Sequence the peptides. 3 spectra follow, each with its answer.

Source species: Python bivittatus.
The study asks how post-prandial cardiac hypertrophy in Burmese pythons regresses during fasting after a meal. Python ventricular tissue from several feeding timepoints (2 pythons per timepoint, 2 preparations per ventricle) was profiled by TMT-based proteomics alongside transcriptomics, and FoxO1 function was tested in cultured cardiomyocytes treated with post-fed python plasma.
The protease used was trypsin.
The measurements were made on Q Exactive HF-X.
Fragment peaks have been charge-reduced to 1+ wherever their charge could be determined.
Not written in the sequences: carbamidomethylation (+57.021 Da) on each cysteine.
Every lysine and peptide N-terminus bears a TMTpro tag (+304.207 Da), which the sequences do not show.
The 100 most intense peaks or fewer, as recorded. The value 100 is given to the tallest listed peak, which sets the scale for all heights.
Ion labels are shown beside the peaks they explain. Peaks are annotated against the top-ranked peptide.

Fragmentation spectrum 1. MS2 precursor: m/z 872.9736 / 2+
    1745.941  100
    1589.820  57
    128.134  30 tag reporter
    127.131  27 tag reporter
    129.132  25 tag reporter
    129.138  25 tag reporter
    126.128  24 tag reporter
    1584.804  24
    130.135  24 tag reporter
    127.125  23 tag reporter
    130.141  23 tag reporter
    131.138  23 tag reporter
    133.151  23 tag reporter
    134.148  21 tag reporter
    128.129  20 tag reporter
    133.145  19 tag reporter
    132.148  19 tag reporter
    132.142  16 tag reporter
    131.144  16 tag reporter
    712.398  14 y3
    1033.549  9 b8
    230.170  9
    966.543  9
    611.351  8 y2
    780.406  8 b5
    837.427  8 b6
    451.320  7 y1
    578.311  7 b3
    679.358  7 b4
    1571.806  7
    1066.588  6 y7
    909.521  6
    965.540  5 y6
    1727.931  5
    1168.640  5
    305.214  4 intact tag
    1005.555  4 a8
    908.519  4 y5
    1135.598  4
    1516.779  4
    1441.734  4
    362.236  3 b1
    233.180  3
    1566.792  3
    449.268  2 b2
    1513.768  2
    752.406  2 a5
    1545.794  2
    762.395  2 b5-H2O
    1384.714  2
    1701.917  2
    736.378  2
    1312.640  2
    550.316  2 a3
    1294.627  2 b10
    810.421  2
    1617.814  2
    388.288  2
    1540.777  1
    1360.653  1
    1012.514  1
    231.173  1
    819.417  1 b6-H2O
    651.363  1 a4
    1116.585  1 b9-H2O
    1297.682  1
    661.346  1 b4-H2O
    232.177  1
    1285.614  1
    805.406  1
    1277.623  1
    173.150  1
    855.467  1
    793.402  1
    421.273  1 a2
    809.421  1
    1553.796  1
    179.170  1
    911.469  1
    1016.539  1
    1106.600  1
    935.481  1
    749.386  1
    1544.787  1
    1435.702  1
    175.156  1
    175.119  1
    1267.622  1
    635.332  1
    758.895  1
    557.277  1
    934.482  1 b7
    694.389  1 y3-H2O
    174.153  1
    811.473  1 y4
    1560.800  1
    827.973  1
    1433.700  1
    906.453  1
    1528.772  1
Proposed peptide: GSETTGPVTCK (confidence 99%)
Mods: only the fixed ones
Formula: C61[13C]14H127N15[15N]4O25S
Error: +0.2 ppm
Bonds covered: 10 of 10
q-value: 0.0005

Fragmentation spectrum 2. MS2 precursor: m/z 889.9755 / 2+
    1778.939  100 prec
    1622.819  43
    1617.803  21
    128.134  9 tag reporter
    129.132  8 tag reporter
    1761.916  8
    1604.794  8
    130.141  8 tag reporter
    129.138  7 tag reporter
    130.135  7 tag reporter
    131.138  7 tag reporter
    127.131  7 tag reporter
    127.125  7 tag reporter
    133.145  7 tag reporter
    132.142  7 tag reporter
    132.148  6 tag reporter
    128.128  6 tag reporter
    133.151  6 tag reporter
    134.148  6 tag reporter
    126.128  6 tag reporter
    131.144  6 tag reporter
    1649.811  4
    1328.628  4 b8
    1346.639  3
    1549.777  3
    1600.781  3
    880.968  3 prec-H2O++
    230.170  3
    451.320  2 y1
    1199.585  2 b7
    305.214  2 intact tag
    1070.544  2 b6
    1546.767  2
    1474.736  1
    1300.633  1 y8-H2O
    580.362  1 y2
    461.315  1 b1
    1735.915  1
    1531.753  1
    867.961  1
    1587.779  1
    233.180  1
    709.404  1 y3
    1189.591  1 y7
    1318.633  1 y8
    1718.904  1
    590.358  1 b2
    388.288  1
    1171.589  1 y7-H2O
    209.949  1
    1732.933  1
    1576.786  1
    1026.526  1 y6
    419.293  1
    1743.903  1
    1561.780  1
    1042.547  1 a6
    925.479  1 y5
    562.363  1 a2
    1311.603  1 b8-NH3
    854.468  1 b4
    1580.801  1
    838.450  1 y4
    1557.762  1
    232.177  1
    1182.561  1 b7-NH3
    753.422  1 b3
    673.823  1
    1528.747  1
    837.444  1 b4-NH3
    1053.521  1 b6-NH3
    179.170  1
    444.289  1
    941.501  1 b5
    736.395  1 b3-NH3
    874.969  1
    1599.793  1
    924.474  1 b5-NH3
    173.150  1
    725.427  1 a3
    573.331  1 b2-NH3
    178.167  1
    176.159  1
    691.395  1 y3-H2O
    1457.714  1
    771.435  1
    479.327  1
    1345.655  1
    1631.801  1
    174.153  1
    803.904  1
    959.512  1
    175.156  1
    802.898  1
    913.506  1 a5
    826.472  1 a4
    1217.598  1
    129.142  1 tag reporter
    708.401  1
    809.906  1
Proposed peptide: REYTSEEEK (confidence 90%)
Mods: only the fixed ones
Formula: C64[13C]14H125N15[15N]4O27
Error: +1.2 ppm
Bonds covered: 8 of 8
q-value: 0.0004

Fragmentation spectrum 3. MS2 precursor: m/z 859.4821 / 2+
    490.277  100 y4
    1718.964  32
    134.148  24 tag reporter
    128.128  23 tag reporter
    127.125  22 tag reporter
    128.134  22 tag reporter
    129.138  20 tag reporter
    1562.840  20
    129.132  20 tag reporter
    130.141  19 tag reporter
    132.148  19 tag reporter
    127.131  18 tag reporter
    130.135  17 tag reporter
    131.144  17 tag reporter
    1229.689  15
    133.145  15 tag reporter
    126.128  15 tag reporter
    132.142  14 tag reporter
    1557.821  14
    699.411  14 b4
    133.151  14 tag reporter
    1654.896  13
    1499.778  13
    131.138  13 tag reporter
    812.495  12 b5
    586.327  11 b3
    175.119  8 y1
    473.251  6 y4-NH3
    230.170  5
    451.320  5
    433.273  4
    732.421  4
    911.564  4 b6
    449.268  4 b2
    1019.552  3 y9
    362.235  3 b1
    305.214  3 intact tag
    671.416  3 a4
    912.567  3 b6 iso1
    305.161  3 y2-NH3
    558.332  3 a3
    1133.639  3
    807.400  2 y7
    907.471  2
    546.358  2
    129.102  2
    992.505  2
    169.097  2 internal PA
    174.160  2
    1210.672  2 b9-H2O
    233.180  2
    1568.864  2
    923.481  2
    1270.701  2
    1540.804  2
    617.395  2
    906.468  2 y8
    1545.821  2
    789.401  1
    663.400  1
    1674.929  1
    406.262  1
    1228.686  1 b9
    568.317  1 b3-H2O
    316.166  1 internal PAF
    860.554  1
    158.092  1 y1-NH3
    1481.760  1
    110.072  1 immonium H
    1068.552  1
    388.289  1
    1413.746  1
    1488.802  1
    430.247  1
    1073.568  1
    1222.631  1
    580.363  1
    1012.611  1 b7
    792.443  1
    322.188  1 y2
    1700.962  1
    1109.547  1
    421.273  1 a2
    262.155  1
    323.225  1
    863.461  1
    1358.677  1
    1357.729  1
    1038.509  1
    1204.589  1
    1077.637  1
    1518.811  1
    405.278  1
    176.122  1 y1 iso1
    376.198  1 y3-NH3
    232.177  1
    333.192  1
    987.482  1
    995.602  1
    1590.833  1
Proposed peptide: GSHLIVTTDPAFR (confidence 99%)
Mods: only the fixed ones
Formula: C71[13C]7H125N19[15N]2O22
Error: +0.7 ppm
Bonds covered: 10 of 12
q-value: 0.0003